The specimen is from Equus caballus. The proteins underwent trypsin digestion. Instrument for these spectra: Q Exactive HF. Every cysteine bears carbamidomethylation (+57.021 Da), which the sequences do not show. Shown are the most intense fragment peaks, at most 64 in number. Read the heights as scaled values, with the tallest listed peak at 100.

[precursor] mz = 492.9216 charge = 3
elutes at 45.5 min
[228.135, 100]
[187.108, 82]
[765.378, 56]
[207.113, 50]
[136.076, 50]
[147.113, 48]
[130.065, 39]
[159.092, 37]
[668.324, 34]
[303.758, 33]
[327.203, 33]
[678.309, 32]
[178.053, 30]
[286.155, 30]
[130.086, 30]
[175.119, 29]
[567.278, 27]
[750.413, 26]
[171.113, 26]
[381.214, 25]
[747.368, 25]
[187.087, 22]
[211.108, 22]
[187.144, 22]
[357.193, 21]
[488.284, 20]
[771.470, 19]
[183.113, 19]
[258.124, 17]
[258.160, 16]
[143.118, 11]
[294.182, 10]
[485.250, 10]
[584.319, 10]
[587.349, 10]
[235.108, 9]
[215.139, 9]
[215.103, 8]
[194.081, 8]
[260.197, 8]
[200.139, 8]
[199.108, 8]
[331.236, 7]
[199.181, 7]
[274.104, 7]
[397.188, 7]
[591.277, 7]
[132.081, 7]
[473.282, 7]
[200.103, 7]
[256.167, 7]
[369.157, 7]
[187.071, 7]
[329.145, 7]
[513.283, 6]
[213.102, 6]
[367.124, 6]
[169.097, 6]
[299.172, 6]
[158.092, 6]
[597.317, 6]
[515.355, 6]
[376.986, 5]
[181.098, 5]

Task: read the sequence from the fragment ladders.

Neutral precursor mass: 1475.743 Da, from m/z 492.9216 at charge 3+.

Beginning at water plus a proton (19.018), read the y ions from the C-terminus:
y1 147.113: +128.095 = K
y2 294.182: +147.069 = F
y3 381.214: +87.032 = S
y? 567.278: +186.064 = a gap (could be W, or A + D, or E + G, in either order)
y? 668.324: +101.046 = T
y? 765.378: +97.054 = P
Last y ion to whole peptide (MH+): 711.37 = a gap of unknown composition

From a start of one proton (1.007), the b ions read from the N-terminal end:
b2 228.135: +227.128 = a gap (could be A + R, or L/I + N, or Q + V, in either order)
b3 327.203: +99.068 = V
b4 513.283: +186.080 = W
b5 584.319: +71.036 = A

Joining the ladders at b 584.319 and y 765.378: 128.06 = Q

From these steps alone: <227.128>VWAQPT<186.064>SFK.

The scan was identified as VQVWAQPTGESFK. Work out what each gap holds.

Gap 227.128 -> VQ (227.127)
Gap 186.064 -> GE (186.064)
The peptide's calculated mass is 1475.741 Da.

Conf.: 99%
Fragment matches:
130.086: y(1)-NH3
147.113: y(1)
159.092: Imm-W
200.139: a(2)
211.108: b(2)-NH3
228.135: b(2)
274.104: int(GES)
294.182: y(2)
327.203: b(3)
357.193: int(VWA)
381.214: y(3)
485.250: int(QVWA)
513.283: b(4)
567.278: y(5)
584.319: b(5)
668.324: y(6)
747.368: y(7)-H2O
765.378: y(7)